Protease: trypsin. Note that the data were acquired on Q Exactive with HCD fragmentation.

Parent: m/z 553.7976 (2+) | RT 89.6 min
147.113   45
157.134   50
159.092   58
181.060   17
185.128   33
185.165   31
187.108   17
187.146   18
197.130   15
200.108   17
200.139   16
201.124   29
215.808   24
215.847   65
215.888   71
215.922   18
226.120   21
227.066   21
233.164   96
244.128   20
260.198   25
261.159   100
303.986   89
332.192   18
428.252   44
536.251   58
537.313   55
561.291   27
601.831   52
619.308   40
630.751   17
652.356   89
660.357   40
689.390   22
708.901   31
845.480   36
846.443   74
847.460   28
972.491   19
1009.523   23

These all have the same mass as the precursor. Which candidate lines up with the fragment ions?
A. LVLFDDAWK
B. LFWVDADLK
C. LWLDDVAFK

Final answer: B, LFWVDADLK. How many b and y ions match? 1 for A, 6 for B and 1 for C.

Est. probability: 99%
Explained peaks:
mz,ion
147.11,y1
159.09,imm(W)
233.16,a2
260.20,y2
261.16,b2
428.25,y4-H2O
561.29,y5
660.36,y6
846.44,y7